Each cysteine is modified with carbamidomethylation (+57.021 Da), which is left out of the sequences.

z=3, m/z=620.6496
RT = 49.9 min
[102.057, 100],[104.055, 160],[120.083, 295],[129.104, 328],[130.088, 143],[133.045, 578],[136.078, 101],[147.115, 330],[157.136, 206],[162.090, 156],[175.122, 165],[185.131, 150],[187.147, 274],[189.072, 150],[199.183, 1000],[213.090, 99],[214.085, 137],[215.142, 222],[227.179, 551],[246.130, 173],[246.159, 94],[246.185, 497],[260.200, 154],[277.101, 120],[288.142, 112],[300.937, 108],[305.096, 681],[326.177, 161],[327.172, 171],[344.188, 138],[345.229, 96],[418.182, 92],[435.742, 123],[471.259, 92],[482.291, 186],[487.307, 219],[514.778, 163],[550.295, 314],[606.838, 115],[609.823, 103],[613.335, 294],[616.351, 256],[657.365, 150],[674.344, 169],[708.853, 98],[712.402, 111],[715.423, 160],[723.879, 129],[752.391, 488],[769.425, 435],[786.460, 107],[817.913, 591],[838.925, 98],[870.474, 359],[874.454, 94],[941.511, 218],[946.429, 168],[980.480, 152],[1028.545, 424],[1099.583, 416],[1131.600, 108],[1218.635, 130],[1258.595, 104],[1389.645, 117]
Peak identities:
  305.096 b3
  133.045 imm(C(cam))
  752.391 y7-NH3
  769.425 y7
  1028.545 y10
  1099.583 y11
  870.474 y8
  550.295 y11 2+
  613.335 y5
  941.511 y9
  482.291 y4
  175.122 y1
  514.778 y10 2+
  326.177 internal LET-H2O
  104.055 imm(M)
  657.365 y13 2+
  344.188 internal LET
  435.742 y8 2+
  277.101 a3
  606.838 y12 2+
  288.142 internal GVM
  712.402 y6
  102.057 imm(E)
  345.229 y3
  246.159 y2
  418.182 b4
  471.259 y9 2+
Rank 1: SGCLETIASATGVMHVAR
Probability: 99%
Molecular formula: C76H130N24O26S2 | Error: +12.9 ppm | Bonds covered: 15 of 17 | Protein's organism: Brochothrix thermosphacta | Stretches of unproven order: S1-C3

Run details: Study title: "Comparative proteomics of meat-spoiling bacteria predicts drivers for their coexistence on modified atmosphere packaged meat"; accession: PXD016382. Sample conditions: material: bacterial cells; medium: meat simulation medium; time: exponential growth phase. Protein digestion was performed with trypsin. MS2 spectra: HCD, acquired on Q Exactive HF-X.